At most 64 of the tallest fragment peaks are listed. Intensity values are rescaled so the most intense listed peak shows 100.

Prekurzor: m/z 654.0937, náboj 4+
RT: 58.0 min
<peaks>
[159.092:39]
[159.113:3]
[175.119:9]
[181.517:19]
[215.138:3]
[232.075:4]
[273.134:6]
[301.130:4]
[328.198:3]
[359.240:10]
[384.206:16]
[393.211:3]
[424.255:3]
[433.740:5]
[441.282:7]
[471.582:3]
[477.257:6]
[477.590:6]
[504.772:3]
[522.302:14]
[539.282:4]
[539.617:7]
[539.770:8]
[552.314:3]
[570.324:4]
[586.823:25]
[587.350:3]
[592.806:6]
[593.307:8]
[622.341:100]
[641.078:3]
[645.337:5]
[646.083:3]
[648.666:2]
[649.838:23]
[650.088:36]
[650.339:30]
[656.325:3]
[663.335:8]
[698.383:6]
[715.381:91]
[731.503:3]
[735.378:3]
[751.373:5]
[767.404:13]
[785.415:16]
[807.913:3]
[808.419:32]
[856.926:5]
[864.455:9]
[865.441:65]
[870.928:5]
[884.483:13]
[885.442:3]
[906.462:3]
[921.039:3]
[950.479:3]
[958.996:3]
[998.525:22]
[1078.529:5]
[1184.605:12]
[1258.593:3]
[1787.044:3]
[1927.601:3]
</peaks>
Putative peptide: KAQIEQSVNWWAEQTAIRDALR (confidence 99%)
Formula: C115H181N35O35 | Precursor error: -0.1 ppm | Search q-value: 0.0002 | Neutral mass: 2612.346 Da | Order not shown by the fragments: K1-Q3, Q14-D19, A20-L21
Explained peaks:
175.119	y1+ +R
359.240	y3+ +AL
522.302	y9++
586.823	y10++ +E
622.341	y11++ +A
715.381	y12++ +W
477.257	y12+++
808.419	y13++ +W
539.282	y13+++
865.441	y14++ +N
328.198	b3+ +KAQ
441.282	b4+ +I
570.324	b5+ +E
698.383	b6+ +Q
785.415	b7+ +S
393.211	b7++
884.483	b8+ +V
998.525	b9+ +N
1184.605	b10+ +W
592.806	b10++
856.926	y14-NH3++
906.462	y15-NH3++
1078.529	y18-NH3++
424.255	b4-NH3+
552.314	b5-H2O+
767.404	b7-H2O+
384.206	b7-H2O++
433.740	b8-H2O++
649.838	precursor-NH3++++
273.134	internal-NW-CO
301.130	internal-NW
159.092	immonium W
477.590	y12+++ iso1
593.307	b10++ iso1
650.088	precursor-NH3++++ iso1
650.339	precursor-NH3++++ iso2

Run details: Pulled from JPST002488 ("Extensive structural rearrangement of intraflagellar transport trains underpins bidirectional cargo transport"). Species sampled: Chlamydomonas reinhardtii. The sample: strain: CC-4422 (dhc1b-3, mt+); genotype: dhc1b-3 temperature-sensitive dynein-2 heavy chain mutant; material: cilia; treatment: 34 °C for 10 hours, in situ DSSO cross-linking; medium: Tris-acetate-phosphate (TAP); extract: DSSO cross-linked peptides, size exclusion chromatography fraction; fraction: SEC C4. For digestion, trypsin was used. What were the spectra measured on? Orbitrap Eclipse.